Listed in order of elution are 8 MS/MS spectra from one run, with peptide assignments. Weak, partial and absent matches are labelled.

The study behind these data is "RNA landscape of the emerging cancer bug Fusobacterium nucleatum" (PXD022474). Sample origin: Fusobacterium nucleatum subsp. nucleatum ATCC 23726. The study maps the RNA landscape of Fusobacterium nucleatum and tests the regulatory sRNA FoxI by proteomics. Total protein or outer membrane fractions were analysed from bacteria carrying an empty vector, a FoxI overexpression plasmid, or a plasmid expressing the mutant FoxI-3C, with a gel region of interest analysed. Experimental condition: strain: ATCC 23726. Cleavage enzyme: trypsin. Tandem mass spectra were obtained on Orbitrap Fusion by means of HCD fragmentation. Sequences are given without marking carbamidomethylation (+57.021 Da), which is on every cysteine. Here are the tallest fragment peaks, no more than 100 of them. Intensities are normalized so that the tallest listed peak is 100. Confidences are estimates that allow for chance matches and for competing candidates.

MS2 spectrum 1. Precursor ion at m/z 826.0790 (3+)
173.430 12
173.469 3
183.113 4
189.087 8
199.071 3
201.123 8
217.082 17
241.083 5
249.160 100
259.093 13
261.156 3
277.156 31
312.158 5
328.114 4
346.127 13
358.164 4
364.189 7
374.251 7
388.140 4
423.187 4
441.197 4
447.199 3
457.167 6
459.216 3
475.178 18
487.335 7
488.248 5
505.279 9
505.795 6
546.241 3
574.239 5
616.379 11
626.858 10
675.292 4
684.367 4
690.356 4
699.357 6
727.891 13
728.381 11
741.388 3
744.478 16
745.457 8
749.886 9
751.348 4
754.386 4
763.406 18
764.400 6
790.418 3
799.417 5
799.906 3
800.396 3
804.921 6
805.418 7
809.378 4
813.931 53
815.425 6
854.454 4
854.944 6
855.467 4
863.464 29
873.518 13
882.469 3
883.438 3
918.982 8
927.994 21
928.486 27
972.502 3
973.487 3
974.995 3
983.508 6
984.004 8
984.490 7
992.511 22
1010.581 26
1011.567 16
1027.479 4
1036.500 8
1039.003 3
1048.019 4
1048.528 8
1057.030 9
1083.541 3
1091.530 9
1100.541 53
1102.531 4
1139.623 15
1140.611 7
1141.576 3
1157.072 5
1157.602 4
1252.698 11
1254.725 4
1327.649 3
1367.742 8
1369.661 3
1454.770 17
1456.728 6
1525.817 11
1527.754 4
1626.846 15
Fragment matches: 374.251: y3 | 487.335: y4 | 616.379: y5 | 744.478: y6 | 873.518: y7 | 1010.581: y8 | 505.795: y8++ | 1139.623: y9 | 1252.698: y10 | 626.858: y10++ | 1367.742: y11 | 684.367: y11++ | 1454.770: y12 | 727.891: y12++ | 1525.817: y13 | 763.406: y13++ | 1626.846: y14 | 813.931: y14++ | 863.464: y15++ | 927.994: y16++ | 992.511: y17++ | 1057.030: y18++ | 1100.541: y19++ | 1157.072: y20++ | 277.156: b2 | 364.189: b3 | 754.386: y13-H2O++ | 804.921: y14-H2O++ | 805.418: y14-NH3++ | 854.454: y15-H2O++ | 854.944: y15-NH3++ | 918.982: y16-H2O++ | 983.508: y17-H2O++ | 984.004: y17-NH3++ | 1048.019: y18-H2O++ | 1048.528: y18-NH3++ | 1091.530: y19-H2O++ | 249.160: a2 | 183.113: int. LS-H2O | 189.087: int. SE-CO | 199.071: int. SE-H2O | 201.123: int. LS | 217.082: int. SE | 241.083: int. EE-H2O | 259.093: int. EE | 328.114: int. SEE-H2O | 346.127: int. SEE | 358.164: int. EEV | 388.140: int. EEE
Potential peptides:
- YLSEEEVTASDLEHEKEIARK 99%
Chemical formula: C106H170N28O40; Theoretical neutral mass: 2475.2129 Da; Intensity explained: 71%; Stretches of unproven order: A19-K21

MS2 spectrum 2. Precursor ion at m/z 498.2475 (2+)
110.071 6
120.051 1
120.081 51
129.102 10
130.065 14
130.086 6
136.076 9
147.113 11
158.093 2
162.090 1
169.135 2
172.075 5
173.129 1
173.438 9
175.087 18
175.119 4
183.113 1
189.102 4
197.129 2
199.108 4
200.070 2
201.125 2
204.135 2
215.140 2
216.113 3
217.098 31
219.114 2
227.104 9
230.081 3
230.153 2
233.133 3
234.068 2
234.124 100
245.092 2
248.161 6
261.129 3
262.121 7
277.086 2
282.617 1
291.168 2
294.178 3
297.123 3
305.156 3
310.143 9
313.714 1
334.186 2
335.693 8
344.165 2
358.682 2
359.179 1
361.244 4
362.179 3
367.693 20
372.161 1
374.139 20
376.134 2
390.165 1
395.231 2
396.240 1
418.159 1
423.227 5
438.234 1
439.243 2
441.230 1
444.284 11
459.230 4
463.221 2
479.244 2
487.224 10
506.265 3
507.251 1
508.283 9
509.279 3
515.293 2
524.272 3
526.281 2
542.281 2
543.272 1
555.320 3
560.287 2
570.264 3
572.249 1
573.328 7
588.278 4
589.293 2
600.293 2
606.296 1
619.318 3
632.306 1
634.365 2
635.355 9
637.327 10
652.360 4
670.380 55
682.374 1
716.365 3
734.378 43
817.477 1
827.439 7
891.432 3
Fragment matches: 147.113: y1 | 248.161: y2 | 361.244: y3 | 508.283: y4 | 637.327: y5 | 734.378: y6 | 367.693: y6++ | 441.230: y7++ | 262.121: b2 | 129.102: y1-H2O | 130.086: y1-NH3 | 230.153: y2-H2O | 444.284: y4-CH4SO | 573.328: y5-CH4SO | 619.318: y5-H2O | 670.380: y6-CH4SO | 716.365: y6-H2O | 335.693: y6-CH4SO++ | 358.682: y6-H2O++ | 359.179: y6-NH3++ | 245.092: b2-NH3 | 234.124: a2 | 197.129: int. LT-H2O | 199.108: int. PE-CO | 215.140: int. LT | 227.104: int. PE | 233.133: int. M[+15.9949]L-CO | 261.129: int. M[+15.9949]L | 277.086: int. EM[+15.9949] | 344.165: int. M[+15.9949]LT-H2O | 362.179: int. M[+15.9949]LT | 374.139: int. PEM[+15.9949] | 487.224: int. PEM[+15.9949]L | 120.081: immonium F
Potential peptides:
- NFPEM[+15.9949]LTK 50%
- NFPEM[+15.9949]ITK 50%

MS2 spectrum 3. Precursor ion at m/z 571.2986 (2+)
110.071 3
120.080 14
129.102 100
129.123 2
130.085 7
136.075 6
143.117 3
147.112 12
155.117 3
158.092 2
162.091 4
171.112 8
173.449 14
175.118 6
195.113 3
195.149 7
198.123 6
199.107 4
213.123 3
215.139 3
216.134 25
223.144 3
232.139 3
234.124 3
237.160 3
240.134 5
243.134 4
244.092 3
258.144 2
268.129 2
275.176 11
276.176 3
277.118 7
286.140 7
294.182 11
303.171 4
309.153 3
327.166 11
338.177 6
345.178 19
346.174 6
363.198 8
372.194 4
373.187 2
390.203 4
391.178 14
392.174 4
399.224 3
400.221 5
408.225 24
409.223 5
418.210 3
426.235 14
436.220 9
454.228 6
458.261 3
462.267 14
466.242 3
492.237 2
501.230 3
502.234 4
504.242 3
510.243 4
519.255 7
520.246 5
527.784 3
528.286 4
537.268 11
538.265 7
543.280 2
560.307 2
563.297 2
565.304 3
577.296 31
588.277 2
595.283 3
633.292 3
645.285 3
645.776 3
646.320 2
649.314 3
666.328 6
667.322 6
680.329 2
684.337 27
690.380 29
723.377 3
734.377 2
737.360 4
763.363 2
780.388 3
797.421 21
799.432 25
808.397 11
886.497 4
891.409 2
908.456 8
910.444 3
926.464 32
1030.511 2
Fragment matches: 147.112: y1 | 294.182: y2 | 408.225: y3 | 537.268: y4 | 684.337: y5 | 797.421: y6 | 926.464: y7 | 527.784: y8++ | 216.134: b2 | 345.178: b3 | 458.261: b4 | 303.171: b5++ | 734.377: b6 | 129.102: y1-H2O | 130.085: y1-NH3 | 519.255: y4-H2O | 520.246: y4-NH3 | 666.328: y5-H2O | 780.388: y6-NH3 | 908.456: y7-H2O | 198.123: b2-H2O | 199.107: b2-NH3 | 327.166: b3-H2O | 372.194: int. EIF-H2O | 390.203: int. EIF | 120.080: immonium F
Potential peptides:
- SKEIFENFK 99%
Chemical formula: C53H80N12O16; Theoretical neutral mass: 1140.5815 Da; Intensity explained: 48%; Stretches of unproven order: none

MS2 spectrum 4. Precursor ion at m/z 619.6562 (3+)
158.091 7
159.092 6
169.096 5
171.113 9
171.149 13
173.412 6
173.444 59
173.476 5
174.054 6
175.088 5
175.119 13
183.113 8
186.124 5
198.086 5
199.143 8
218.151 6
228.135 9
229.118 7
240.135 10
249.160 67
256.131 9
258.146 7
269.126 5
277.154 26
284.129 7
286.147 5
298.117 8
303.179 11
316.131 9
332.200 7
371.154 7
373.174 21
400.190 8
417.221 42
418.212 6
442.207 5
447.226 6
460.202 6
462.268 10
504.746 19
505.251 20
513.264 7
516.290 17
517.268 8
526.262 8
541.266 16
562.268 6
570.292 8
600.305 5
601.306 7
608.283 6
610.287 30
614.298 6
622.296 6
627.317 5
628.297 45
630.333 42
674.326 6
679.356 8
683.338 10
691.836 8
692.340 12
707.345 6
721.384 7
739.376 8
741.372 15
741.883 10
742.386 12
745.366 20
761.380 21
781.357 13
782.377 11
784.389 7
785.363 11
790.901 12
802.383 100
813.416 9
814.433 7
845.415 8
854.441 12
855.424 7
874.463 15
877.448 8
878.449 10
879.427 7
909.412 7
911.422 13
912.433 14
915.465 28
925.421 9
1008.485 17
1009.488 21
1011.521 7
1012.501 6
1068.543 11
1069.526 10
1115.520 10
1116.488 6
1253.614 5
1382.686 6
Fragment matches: 218.151: y2 | 447.226: y4 | 761.380: y7 | 874.463: y8 | 1011.521: y9 | 1068.543: y10 | 570.292: y11++ | 1253.614: y12 | 627.317: y12++ | 691.836: y13++ | 741.372: y14++ | 790.901: y15++ | 277.154: b2 | 526.262: y10-NH3++ | 249.160: a2 | 692.340: y13++ M+1
Potential peptides:
- YIVVENAGHISNLDNAK 99%
Chemical formula: C81H129N23O27; Theoretical neutral mass: 1855.9428 Da; Intensity explained: 18%; Stretches of unproven order: Y1-I2, S11-L13, D14-N15, A16-K17

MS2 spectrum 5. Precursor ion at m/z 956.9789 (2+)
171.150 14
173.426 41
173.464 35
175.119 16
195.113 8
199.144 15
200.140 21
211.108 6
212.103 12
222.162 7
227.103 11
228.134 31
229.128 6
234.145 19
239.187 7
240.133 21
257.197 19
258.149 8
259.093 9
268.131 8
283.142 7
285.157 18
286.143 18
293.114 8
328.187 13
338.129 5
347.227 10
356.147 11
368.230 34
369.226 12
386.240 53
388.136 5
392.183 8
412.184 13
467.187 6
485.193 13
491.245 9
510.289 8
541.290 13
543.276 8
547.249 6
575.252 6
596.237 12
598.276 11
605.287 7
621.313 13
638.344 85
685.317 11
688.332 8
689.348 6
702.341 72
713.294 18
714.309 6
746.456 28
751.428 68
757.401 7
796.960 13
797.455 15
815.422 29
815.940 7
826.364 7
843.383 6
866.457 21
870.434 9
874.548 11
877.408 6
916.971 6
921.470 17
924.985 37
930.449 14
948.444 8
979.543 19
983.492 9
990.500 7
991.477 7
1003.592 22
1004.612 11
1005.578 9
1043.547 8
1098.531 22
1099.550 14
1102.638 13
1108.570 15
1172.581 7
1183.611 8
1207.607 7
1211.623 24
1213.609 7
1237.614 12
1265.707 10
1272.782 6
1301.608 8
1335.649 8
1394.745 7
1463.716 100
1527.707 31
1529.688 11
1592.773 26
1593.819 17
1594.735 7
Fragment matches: 175.119: y1 | 605.287: y4 | 702.341: y5 | 815.422: y6 | 930.449: y7 | 1043.547: y8 | 1172.581: y9 | 1301.608: y10 | 1527.707: y12 | 257.197: b2 | 386.240: b3 | 983.492: b8 | 1098.531: b9 | 1211.623: b10 | 541.290: y4-CH4SO | 638.344: y5-CH4SO | 685.317: y5-NH3 | 751.428: y6-CH4SO | 866.457: y7-CH4SO | 1237.614: y10-CH4SO | 1463.716: y12-CH4SO | 239.187: b2-H2O | 368.230: b3-H2O | 356.147: int. EPE | 388.136: int. EEE | 598.276: int. PEEEI | 713.294: int. PEEEID
Potential peptides:
- KKEPEEEIDIPPWM[+15.9949]R 99%
Chemical formula: C85H133N21O27S; Theoretical neutral mass: 1911.9400 Da; Intensity explained: 44%; Stretches of unproven order: P4-E5, P12-M14

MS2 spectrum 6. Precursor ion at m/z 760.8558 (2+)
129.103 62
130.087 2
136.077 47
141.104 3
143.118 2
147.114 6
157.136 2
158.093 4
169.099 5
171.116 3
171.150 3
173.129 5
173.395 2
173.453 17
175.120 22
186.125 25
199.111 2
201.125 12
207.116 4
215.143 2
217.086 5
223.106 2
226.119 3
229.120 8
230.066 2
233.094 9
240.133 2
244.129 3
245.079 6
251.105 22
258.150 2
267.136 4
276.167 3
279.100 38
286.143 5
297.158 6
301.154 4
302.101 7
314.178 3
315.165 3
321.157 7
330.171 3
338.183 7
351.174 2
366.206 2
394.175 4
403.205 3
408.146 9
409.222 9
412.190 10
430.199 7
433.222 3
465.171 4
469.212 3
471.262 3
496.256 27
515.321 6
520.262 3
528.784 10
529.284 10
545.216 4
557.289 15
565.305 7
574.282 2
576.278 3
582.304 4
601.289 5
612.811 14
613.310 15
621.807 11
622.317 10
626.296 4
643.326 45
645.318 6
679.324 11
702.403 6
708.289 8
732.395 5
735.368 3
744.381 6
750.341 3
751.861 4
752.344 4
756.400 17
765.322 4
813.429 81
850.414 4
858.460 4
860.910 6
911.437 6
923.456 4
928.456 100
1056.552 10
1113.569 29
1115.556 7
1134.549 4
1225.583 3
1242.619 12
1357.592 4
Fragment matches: 175.120: y1 | 338.183: y2 | 409.222: y3 | 496.256: y4 | 643.326: y5 | 756.400: y6 | 813.429: y7 | 928.456: y8 | 1056.552: y9 | 528.784: y9++ | 1113.569: y10 | 557.289: y10++ | 1242.619: y11 | 621.807: y11++ | 679.324: y12++ | 279.100: b2 | 408.146: b3 | 465.171: b4 | 708.289: b6 | 765.322: b7 | 158.093: y1-NH3 | 321.157: y2-NH3 | 626.296: y5-NH3 | 911.437: y8-NH3 | 520.262: y9-NH3++ | 1225.583: y11-NH3 | 612.811: y11-H2O++ | 613.310: y11-NH3++ | 251.105: a2 | 751.861: prec-H2O++ | 752.344: prec-NH3++ | 186.125: int. GK | 244.129: int. KD | 245.079: int. DE | 286.143: int. DGL | 301.154: int. GKD | 302.101: int. DEG | 430.199: int. DEGK | 469.212: int. FSAY | 136.077: immonium Y | 529.284: y9++ M+1
Potential peptides:
- YDEGKDGLFSAYR 99%
Chemical formula: C68H97N17O23; Theoretical neutral mass: 1519.6943 Da; Intensity explained: 68%; Stretches of unproven order: none

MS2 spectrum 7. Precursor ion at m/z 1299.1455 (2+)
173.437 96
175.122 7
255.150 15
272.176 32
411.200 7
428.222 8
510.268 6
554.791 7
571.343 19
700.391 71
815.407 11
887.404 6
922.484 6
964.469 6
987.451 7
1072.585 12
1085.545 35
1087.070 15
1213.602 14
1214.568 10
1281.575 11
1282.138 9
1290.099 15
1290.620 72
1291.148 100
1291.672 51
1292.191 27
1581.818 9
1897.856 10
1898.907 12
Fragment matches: 175.122: y1 | 272.176: y2 | 571.343: y4 | 700.391: y5 | 815.407: y6 | 1213.602: y10 | 1085.545: y20++ | 428.222: b4 | 255.150: y2-NH3 | 411.200: b4-NH3 | 510.268: b5-NH3
Potential peptides:
- QLADVCGGVVGATRPATEDEWIPR 90%
Chemical formula: C111H177N33O37S; Theoretical neutral mass: 2596.2704 Da; Intensity explained: 32%; Stretches of unproven order: Q1-D4, V5-R14, P15-E18, W21-I22

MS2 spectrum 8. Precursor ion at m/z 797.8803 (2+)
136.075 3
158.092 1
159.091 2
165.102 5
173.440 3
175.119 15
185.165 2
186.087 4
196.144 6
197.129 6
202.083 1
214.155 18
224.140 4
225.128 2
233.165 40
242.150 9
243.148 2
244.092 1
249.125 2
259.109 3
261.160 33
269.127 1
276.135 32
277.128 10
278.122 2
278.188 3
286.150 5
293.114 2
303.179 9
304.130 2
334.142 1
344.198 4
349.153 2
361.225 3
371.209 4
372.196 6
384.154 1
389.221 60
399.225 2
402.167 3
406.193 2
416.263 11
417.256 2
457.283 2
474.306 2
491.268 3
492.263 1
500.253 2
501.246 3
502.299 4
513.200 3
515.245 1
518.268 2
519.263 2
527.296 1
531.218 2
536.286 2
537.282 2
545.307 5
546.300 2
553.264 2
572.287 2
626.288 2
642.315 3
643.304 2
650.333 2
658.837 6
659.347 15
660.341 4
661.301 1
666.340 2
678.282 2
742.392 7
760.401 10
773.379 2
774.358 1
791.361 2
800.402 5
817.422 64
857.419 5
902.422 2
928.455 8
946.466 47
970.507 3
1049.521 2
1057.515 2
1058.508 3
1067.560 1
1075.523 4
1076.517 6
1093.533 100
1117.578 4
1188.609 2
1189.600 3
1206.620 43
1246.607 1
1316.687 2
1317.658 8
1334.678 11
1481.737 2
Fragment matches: 175.119: y1 | 501.246: y3 | 572.287: y4 | 742.392: y6 | 857.419: y7 | 970.507: y8 | 1117.578: y9 | 1246.607: y10 | 186.087: b2 | 349.153: b3 | 1076.517: b10-H2O | 158.092: a2 | 136.075: immonium Y
Potential peptides:
- ANYEFIDGIAYYR 90%
Chemical formula: C75H103N17O22; Theoretical neutral mass: 1593.7464 Da; Intensity explained: 8%; Stretches of unproven order: A1-N2, G8-I9
Probable co-eluting peptide: IFQIFEGTNEIQR [z=2] - 261.160: b2 | 303.179: y2 | 389.221: b3 | 416.263: y3 | 545.307: y4 | 659.347: y5 | 760.401: y6 | 817.422: y7 | 946.466: y8 | 1093.533: y9 | 1206.620: y10 | 1334.678: y11 | 1481.737: y12